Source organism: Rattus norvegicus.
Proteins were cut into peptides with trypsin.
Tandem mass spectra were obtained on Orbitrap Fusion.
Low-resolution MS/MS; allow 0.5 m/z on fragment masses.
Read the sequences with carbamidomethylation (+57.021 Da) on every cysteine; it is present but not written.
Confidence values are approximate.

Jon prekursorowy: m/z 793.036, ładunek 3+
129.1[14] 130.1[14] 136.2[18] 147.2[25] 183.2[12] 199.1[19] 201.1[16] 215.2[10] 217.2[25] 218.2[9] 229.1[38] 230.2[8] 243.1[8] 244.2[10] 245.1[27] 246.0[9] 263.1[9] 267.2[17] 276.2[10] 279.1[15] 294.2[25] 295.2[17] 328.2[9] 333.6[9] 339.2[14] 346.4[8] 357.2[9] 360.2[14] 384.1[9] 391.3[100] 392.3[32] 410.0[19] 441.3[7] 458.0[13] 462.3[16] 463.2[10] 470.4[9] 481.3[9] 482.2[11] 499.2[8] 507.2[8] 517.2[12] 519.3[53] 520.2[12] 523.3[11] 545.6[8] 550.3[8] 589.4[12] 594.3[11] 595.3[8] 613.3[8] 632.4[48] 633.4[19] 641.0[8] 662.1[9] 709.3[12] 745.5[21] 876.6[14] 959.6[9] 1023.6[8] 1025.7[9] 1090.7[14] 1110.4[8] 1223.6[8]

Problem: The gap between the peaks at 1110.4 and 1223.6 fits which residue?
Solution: Gap 113.2: leucine or isoleucine (L/I), residue mass 113.1.

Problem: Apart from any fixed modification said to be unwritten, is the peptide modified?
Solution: Yes. To report: oxidation on M13.

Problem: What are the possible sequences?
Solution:
* IDMYADGTQDLMM[+15.9949]MIIGAPFK	85%
* IDMYADGTQDLM[+15.9949]MMIIGAPFK	5%

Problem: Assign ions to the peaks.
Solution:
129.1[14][?] 130.1[14][y1-17] 136.2[18][imm(Y)] 147.2[25][y1] 183.2[12][?] 199.1[19][?] 201.1[16][a2] 215.2[10][?] 217.2[25][?] 218.2[9][?] 229.1[38][b2] 230.2[8][?] 243.1[8][?] 244.2[10][?] 245.1[27][?] 246.0[9][?] 263.1[9][?] 267.2[17][?] 276.2[10][y2-18] 279.1[15][?] 294.2[25][y2] 295.2[17][?] 328.2[9][?] 333.6[9][?] 339.2[14][?] 346.4[8][?] 357.2[9][?] 360.2[14][b3] 384.1[9][?] 391.3[100][y3] 392.3[32][y3 M+1] 410.0[19][?] 441.3[7][?] 458.0[13][?] 462.3[16][y4] 463.2[10][?] 470.4[9][?] 481.3[9][?] 482.2[11][?] 499.2[8][?] 507.2[8][?] 517.2[12][?] 519.3[53][y5] 520.2[12][y5 M+1] 523.3[11][b4] 545.6[8][?] 550.3[8][?] 589.4[12][?] 594.3[11][b5] 595.3[8][?] 613.3[8][?] 632.4[48][y6] 633.4[19][y6 M+1] 641.0[8][?] 662.1[9][?] 709.3[12][b6] 745.5[21][y7] 876.6[14][y8] 959.6[9][?] 1023.6[8][y9] 1025.7[9][?] 1090.7[14][?] 1110.4[8][b10] 1223.6[8][b11]

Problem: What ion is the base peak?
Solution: The signal at m/z 391.3 corresponds to y3, namely the last 3 residues (PFK), charge 1+.

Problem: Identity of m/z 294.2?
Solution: m/z 294.2 is labelled y2, which refers to the last 2 residues (FK), charge 1+.

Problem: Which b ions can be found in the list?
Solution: b2, b3, b4, b5, b6, b10 and b11.